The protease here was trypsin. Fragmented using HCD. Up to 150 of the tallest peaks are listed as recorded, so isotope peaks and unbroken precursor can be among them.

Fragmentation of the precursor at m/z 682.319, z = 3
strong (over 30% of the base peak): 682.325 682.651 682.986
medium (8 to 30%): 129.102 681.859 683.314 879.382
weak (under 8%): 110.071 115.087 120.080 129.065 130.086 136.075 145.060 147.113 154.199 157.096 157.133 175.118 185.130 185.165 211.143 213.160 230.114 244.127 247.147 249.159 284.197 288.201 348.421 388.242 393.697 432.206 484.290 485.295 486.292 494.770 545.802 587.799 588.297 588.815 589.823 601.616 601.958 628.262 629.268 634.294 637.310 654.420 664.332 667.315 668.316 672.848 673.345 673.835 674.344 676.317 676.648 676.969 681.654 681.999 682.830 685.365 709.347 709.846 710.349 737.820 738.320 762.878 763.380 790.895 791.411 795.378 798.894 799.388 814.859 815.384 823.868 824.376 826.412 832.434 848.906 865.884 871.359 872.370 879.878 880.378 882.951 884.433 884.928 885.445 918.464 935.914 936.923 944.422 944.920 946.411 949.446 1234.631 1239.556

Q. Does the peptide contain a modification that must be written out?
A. Yes. Modification list: acetylation on the N-terminus.

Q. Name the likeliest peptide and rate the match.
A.
* [Acetyl]-AERGGDGGEGERFNPGELR: secure, 99%

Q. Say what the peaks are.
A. precursor^3 = 682.325, b17^2 = 879.382, b17^2 iso1 = 879.878, y2 = 288.201, y13^2 = 709.347, y13^2 iso1 = 709.846, y1 = 175.118, b6 = 628.262, b17^2 iso2 = 880.378, precursor-H2O^3 = 676.317, y10^2 = 587.799, y16^2 = 823.868, y16^2 iso1 = 824.376, imm(F) = 120.080, b9 = 871.359, b6 iso1 = 629.268, b18^2 = 935.914, y13^2 iso2 = 710.349, y10^2 iso1 = 588.297, b16^2 = 814.859, precursor-H2O^3 iso1 = 676.648, y7 = 832.434, b14^2 iso1 = 738.320, y15^2 = 795.378, y6 = 685.365, y16-NH3^2 = 815.384, b9 iso1 = 872.370, b14^2 = 737.820, y8^2 = 494.770

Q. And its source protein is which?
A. Transcription elongation regulator 1 (Tcerg1, Q8CGF7, Mus musculus), residues 2 to 20.

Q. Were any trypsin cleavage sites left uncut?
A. n = 2; after R3 and R12.